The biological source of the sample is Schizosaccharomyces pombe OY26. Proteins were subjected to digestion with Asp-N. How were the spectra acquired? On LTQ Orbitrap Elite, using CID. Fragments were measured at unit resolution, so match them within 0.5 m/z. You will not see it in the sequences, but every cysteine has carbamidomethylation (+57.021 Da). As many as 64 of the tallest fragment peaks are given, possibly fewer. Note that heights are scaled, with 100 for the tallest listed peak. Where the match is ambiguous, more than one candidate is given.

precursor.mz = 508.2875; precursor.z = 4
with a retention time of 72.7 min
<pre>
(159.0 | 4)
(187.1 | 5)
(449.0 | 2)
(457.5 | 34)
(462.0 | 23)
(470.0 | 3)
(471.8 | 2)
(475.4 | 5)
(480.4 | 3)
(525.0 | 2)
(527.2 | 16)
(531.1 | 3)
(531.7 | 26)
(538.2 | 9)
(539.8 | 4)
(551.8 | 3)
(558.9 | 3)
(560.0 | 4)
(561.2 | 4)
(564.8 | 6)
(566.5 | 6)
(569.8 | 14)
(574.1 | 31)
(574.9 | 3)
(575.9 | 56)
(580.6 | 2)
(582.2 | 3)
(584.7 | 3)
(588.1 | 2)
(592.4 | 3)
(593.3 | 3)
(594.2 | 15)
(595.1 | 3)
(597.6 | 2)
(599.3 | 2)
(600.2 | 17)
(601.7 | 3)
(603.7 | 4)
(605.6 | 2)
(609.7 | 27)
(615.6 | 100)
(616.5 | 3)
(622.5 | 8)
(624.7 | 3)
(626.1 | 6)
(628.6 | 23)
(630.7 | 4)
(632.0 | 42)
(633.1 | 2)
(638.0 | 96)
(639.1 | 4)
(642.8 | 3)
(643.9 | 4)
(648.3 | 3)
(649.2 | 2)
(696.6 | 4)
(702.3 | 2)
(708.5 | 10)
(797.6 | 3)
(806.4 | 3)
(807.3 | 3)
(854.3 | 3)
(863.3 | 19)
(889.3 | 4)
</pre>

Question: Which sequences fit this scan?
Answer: DAPIRPGVKDTLKYGVSIT (99%)

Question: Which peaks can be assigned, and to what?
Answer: 615.6 [y17^3]; 638.0 [b18^3]; 575.9 [b11^2]; 609.7 [y17-18^3 or y17-17^3]; 863.3 [y8-17]; 600.2 [b17^3]; 538.2 [b15^3]; 187.1 [b2]; 159.0 [a2]; 696.6 [b13^2]

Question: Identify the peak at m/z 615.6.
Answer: That peak, m/z 615.6, is y17^3: the last 17 residues (PIRPGVKDTLKYGVSIT), charge 3+.

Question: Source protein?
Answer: Phospho-2-dehydro-3-deoxyheptonate aldolase, tyrosine-inhibited (aro4, Q9UT09), residues 324 to 342.